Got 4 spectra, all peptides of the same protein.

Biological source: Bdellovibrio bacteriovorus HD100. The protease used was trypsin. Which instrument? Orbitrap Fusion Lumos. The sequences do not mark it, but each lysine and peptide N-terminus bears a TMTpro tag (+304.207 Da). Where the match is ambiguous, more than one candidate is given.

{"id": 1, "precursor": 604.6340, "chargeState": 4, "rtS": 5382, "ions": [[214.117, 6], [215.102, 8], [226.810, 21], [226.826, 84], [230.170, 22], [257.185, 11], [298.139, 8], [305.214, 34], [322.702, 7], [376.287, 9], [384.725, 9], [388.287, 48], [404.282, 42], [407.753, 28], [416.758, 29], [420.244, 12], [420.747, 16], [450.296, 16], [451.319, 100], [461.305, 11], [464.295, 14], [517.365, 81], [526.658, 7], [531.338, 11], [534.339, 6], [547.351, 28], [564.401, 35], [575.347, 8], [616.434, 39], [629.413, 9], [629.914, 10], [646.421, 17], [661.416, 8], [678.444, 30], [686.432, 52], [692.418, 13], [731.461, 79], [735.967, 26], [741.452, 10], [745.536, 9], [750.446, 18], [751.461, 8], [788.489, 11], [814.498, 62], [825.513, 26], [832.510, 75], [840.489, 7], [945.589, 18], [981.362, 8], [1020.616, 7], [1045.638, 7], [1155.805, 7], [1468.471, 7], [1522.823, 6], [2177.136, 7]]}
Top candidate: VIVDTLVNKFNLK
P(correct): 99%
Marked peaks: 214.12 -> int. VN | 215.10 -> int. VD | 305.21 -> intact tag | 376.29 -> a1 | 404.28 -> b1 | 451.32 -> y1 | 517.37 -> b2 | 547.35 -> int. NK | 564.40 -> y2 | 616.43 -> b3 | 629.41 -> y5 2+ | 629.91 -> y5 2+ 13C | 646.42 -> int. VNK | 661.42 -> y3-NH3 | 678.44 -> y3 | 686.43 -> y6 2+ | 731.46 -> b4 | 735.97 -> y7 2+ | 814.50 -> b5-H2O | 825.51 -> y4 | 832.51 -> b5 | 945.59 -> b6

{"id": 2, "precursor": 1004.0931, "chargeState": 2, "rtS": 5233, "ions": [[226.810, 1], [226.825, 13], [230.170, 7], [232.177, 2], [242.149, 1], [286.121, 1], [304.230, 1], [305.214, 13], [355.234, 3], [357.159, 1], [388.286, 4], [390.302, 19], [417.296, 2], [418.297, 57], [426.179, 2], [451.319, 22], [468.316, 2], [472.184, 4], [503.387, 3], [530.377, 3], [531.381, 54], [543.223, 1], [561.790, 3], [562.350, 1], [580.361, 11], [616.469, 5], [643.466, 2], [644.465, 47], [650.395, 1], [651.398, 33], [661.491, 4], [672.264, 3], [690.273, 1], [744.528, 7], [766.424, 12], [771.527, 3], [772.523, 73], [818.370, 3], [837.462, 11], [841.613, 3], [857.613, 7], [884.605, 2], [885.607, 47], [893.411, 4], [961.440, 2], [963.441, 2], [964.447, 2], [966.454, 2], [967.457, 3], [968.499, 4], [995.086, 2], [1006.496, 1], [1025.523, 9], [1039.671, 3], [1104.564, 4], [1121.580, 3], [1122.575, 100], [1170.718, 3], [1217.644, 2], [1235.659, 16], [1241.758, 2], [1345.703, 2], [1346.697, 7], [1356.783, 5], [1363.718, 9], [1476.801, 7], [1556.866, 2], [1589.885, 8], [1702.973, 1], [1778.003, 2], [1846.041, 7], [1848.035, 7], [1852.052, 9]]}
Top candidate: ILIQLPGMADAEK
P(correct): 99%
Marked peaks: 242.15 -> int. IQ | 286.12 -> int. PGM | 305.21 -> intact tag | 355.23 -> int. LIQ | 357.16 -> int. PGMA | 390.30 -> a1 | 418.30 -> b1 | 451.32 -> y1 | 468.32 -> int. LIQL | 472.18 -> int. PGMAD | 503.39 -> a2 | 531.38 -> b2 | 543.22 -> int. PGMADA | 561.79 -> y8 2+ | 562.35 -> y2-H2O | 580.36 -> y2 | 616.47 -> a3 | 644.47 -> b3 | 651.40 -> y3 | 744.53 -> a4 | 766.42 -> y4 | 772.52 -> b4 | 837.46 -> y5 | 857.61 -> a5 | 885.61 -> b5 | 968.50 -> y6 | 995.09 -> parent-H2O 2+ | 1025.52 -> y7 | 1039.67 -> b7 | 1104.56 -> y8-H2O | 1122.58 -> y8 | 1170.72 -> b8 | 1217.64 -> y9-H2O | 1235.66 -> y9 | 1241.76 -> b9 | 1345.70 -> y10-H2O | 1346.70 -> y10-NH3 | 1356.78 -> b10 | 1363.72 -> y10 | 1476.80 -> y11 | 1556.87 -> b12 | 1589.89 -> y12

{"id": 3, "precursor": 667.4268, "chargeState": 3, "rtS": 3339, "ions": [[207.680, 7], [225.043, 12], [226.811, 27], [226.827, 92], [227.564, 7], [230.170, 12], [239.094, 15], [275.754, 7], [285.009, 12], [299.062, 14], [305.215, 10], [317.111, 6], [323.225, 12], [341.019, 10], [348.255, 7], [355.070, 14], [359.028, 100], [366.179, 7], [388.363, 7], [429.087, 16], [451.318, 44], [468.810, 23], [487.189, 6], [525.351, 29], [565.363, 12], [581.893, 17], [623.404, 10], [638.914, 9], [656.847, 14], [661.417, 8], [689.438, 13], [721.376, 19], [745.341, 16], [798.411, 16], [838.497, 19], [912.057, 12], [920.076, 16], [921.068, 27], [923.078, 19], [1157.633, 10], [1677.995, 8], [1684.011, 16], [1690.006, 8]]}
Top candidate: AKQLINTTAK
P(correct): 99%
Marked peaks: 305.22 -> intact tag | 348.26 -> a1 | 451.32 -> y1 | 468.81 -> b3 2+ | 525.35 -> b4 2+ | 581.89 -> b5 2+ | 623.40 -> y3 | 638.91 -> b6 2+ | 661.42 -> parent-H2O 3+ | 689.44 -> b7 2+ | 838.50 -> y5

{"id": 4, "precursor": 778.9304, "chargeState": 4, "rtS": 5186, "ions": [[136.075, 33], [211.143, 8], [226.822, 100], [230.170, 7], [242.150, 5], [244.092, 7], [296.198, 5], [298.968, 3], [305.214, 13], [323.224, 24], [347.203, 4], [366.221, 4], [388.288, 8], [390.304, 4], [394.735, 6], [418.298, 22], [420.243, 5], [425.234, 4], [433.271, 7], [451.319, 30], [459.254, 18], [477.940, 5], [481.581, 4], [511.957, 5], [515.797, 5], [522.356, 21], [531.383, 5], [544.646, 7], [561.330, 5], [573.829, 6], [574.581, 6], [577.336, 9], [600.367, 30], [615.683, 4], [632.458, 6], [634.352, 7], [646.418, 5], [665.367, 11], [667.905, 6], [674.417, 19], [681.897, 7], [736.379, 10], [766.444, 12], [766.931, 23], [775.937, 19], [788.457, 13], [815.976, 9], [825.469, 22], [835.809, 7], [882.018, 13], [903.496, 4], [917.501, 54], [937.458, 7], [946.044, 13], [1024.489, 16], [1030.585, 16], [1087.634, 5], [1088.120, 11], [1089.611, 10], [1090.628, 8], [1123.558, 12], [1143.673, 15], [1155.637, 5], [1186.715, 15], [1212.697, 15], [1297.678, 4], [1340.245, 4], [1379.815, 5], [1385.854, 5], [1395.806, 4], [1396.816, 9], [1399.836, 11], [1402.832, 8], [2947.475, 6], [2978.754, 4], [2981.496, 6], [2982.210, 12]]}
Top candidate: FISDKYSTVLQVVSSTDTSVTAR
P(correct): 98%
Marked peaks: 136.08 -> Imm-Y | 305.21 -> intact tag | 347.20 -> y3 | 600.37 -> b5 2+ | 634.35 -> y6 | 681.90 -> b6 2+ | 766.93 -> b8-H2O 2+ | 775.94 -> b8 2+ | 825.47 -> b9 2+ | 882.02 -> b10 2+ | 937.46 -> y9 | 946.04 -> b11 2+ | 1024.49 -> y10 | 1123.56 -> y11

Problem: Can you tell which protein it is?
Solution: Protein translocase subunit SecD (secD, Q6MKZ2).

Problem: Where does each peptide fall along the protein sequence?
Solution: FISDKYSTVLQVVSSTDTSVTAR (114-136), ILIQLPGMADAEK (179-191), AKQLINTTAK (192-201), VIVDTLVNKFNLK (548-560).

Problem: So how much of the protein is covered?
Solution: The coverage comes to 59 of 564 residues, or 10%.